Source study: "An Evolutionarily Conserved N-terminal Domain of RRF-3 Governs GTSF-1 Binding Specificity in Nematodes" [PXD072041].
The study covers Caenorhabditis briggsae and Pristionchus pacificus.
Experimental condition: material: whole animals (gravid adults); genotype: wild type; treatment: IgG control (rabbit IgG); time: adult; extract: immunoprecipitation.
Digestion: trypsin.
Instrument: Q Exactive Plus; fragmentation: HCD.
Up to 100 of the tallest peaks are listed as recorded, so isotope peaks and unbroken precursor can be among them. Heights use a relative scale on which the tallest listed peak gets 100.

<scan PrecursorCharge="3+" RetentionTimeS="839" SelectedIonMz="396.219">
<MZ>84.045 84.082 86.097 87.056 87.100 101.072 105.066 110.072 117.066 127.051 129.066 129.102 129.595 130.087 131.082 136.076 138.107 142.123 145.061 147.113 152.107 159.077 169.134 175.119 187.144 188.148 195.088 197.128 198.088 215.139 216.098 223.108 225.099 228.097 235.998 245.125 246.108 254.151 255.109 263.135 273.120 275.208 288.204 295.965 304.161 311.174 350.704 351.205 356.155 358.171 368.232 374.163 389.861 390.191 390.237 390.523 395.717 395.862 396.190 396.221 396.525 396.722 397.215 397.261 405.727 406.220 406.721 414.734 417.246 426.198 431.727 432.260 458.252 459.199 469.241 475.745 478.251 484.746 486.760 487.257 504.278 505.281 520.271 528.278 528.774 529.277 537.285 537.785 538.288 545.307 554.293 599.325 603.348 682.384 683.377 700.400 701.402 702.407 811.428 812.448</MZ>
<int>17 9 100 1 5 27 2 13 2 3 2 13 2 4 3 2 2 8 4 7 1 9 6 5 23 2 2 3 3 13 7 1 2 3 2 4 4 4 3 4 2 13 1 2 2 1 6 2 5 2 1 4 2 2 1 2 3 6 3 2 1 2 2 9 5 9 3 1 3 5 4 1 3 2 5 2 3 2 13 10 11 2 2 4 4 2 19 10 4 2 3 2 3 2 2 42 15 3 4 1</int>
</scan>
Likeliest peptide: ITGSQPVNDKK, probability 0.99
PTMs: none | Calculated monoisotopic mass: 1185.6354 Da | Cleavages seen: 10 of 10 | Protein match: Rab-1 (WBGene00090094, A0A454XYU9) | Protein positions: 190-200 | Organism: Pristionchus pacificus
Matched peaks:
imm Q-NH3	84.05
imm K-NH3	84.08
imm L/I	86.10
imm N	87.06
imm L/I isotope	87.10
imm Q	101.07
int. GS-CO	117.07
int. GS-H2O	127.05
y1-H2O	129.10
y2-NH3^2+	129.60
y1-NH3	130.09
int. TG-CO	131.08
y2^2+	138.11
int. GS	145.06
y1	147.11
int. TG	159.08
a2	187.14
a2 isotope	188.15
b2-H2O	197.13
int. SQ-H2O	198.09
b2	215.14
int. SQ	216.10
int. TGS-H2O	228.10
int. TGS	246.11
b3-H2O	254.15
int. GSQ-H2O	255.11
int. GSQ	273.12
y2	275.21
int. PVN	311.17
y6^2+	350.70
y6^2+ isotope	351.21
int. NDK	358.17
y3	390.24
parent^3+	396.22
y7-H2O^2+	405.73
y7-NH3^2+	406.22
y7-NH3^2+ isotope	406.72
y7^2+	414.73
int. PVND	426.20
y8^2+	458.25
b5-H2O	469.24
y9-NH3^2+	478.25
y9^2+	486.76
y4	504.28
y4 isotope	505.28
y10-H2O^2+	528.28
y10-NH3^2+	528.77
y10-NH3^2+ isotope	529.28
y10^2+	537.29
y10^2+ isotope	537.79
y10^2+ 2nd isotope	538.29
int. PVNDK	554.29
y5	603.35
y6-H2O	682.38
b7	683.38
y6	700.40
y6 isotope	701.40
y6 2nd isotope	702.41
y7-NH3	811.43